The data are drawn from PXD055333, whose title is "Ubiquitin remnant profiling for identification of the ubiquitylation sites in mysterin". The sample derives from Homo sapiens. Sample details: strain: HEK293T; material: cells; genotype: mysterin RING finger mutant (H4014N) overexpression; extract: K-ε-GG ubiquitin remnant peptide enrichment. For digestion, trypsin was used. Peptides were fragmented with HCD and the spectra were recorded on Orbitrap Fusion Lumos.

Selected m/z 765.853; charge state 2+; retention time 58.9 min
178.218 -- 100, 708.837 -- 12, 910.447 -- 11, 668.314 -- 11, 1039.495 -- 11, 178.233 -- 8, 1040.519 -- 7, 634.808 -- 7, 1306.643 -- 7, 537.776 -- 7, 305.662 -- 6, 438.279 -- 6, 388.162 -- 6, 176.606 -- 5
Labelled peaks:
910.45 → y6
668.31 → y5
1039.50 → y7
634.81 → y9++
Interpretation: DFTQEK[GG]SVFC[Carbamidomethyl]R (good)
PTMs: a diglycine remnant of ubiquitin on K6 and carbamidomethylation on C10
Chemical formula: C65H99N19O22S
Monoisotopic mass: 1529.6933 Da
Bonds covered: 4 of 10
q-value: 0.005
Taxon: Homo sapiens
Measured neutral mass: 1529.691 Da
Order taken from the database: D1-F2, T3-Q4, S7-R11